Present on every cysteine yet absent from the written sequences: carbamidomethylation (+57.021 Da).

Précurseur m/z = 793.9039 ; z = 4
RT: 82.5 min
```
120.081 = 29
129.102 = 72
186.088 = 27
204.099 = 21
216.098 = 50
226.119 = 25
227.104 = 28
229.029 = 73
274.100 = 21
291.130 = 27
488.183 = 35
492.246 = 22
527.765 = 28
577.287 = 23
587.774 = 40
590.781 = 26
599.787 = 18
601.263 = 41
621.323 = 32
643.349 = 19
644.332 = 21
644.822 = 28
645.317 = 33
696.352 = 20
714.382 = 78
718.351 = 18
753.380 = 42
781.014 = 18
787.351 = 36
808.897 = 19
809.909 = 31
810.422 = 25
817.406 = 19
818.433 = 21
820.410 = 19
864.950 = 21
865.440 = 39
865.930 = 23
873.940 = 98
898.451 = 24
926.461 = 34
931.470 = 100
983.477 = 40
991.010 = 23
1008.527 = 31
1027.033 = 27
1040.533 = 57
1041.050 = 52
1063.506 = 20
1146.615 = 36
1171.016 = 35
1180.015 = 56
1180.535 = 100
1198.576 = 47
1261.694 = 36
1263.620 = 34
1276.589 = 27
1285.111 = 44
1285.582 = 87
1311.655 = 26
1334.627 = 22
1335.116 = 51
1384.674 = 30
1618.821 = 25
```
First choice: KSEIANAPDGAGSLPCTELPHDLSLKNIQP (high)
Cleavages seen: 8 of 29; Protein match: Reticulon-4 (RTN4, Q9NQC3); Neutral mass: 3171.586 Da
Marked peaks: 1261.694: y11 | 931.470: y16(2+) | 621.323: y16(3+) | 820.410: y23(3+) | 643.349: b6 | 714.382: b7 | 926.461: b9 | 983.477: b10 | 492.246: b10(2+) | 527.765: b11(2+) | 1198.576: b13 | 599.787: b13(2+) | 1311.655: b14 | 226.119: y2-H2O | 227.104: y2-NH3 | 1146.615: y10-H2O | 873.940: y15-H2O(2+) | 590.781: b13-H2O(2+) | 696.352: b15-NH3(2+) | 186.088: internal-GAG | 216.098: internal-AGS | 488.183: internal-PCTE | 601.263: internal-PCTEL

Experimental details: Sample source (organism): Homo sapiens. The sample: material: frontal cortex; clinical group: Alzheimer's disease. The digest was prepared with Lys-N. MS2 spectra: HCD, acquired on Orbitrap Eclipse.